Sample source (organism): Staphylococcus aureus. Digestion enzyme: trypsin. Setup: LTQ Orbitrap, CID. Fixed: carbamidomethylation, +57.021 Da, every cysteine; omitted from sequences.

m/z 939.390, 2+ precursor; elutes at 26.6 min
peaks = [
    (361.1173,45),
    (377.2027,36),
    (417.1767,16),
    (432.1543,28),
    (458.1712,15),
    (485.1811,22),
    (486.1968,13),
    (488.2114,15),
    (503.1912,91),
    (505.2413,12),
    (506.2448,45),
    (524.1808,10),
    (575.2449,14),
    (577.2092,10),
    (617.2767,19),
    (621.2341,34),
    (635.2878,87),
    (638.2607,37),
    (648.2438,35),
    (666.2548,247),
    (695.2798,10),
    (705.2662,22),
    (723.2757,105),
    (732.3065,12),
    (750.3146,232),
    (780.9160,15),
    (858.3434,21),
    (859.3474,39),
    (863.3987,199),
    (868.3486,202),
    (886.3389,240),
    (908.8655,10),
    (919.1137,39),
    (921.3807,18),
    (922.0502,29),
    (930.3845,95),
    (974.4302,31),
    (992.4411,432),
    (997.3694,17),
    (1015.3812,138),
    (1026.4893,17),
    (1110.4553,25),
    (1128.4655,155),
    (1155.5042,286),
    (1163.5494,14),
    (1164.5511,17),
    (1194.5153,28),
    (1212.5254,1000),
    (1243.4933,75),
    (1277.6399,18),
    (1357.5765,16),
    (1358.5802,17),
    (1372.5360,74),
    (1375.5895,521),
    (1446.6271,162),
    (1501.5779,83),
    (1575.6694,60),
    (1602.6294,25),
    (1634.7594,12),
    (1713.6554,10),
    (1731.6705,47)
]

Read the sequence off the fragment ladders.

The neutral mass is 1876.765 Da for the 2+ precursor at m/z 939.390.

y ions, from the C-terminus, starting at water plus a proton (19.018):
y 377.2027: +358.1849 = an unread stretch
y 506.2448: +129.0421 = E
y 635.2878: +129.0430 = E
y 750.3146: +115.0268 = D
y 863.3987: +113.0841 = L/I
y 992.4411: +129.0424 = E
y 1155.5042: +163.0631 = Y
y 1212.5254: +57.0212 = G
y 1375.5895: +163.0641 = Y
y 1446.6271: +71.0376 = A
y 1575.6694: +129.0423 = E
Subtract the last y ion from the whole peptide (MH+): 302.10 = an unread stretch

Take a proton (1.007) as the start and read the b series from the N-terminus:
b 432.1543: +431.1470 = an unread stretch
b 503.1912: +71.0369 = A
b 666.2548: +163.0636 = Y
b 723.2757: +57.0209 = G
b 886.3389: +163.0632 = Y
b 1015.3812: +129.0423 = E
b 1128.4655: +113.0843 = L/I
b 1243.4933: +115.0278 = D
b 1372.5360: +129.0427 = E
b 1501.5779: +129.0419 = E
b 1602.6294: +101.0515 = T
b 1731.6705: +129.0411 = E
Interval from the last b ion to the full peptide (MH+ less H2O): 128.09 = K

Combined: [302.10]EAYGYELDEETEK. These steps give only the mass of each gap. Mass does not tell L from I, so L stands for either.

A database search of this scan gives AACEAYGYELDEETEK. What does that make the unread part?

AAC[Carbamidomethyl] weighs 302.105, for the gap of 302.10.
Total: 1876.767 Da calculated, 1876.765 Da from the precursor.

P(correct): 99%
Peak identities: y3 377.2027; y4 506.2448; y5 635.2878; y6 750.3146; y7 863.3987; y8 992.4411; y9 1155.5042; y10 1212.5254; y11 1375.5895; y12 1446.6271; y13 1575.6694; y14^2 868.3486; b4 432.1543; b5 503.1912; b6 666.2548; b7 723.2757; b8 886.3389; b9 1015.3812; b10 1128.4655; b11 1243.4933; b12 1372.5360; b13 1501.5779; b14 1602.6294; b15 1731.6705; y5-H2O 617.2767; y6-H2O 732.3065; y8-H2O 974.4302; y8-NH3^2 488.2114; y10-H2O 1194.5153; y11-H2O 1357.5765; y14-H2O^2 859.3474; b5-H2O 485.1811; b6-H2O 648.2438; b7-H2O 705.2662; b9-H2O 997.3694; b10-H2O 1110.4553; b15-H2O 1713.6554; a6 638.2607; a7 695.2798; a8 858.3434; precursor-H2O^2 930.3845; internal-ACE 361.1173; internal-CEAY 524.1808; y11-H2O+i 1358.5802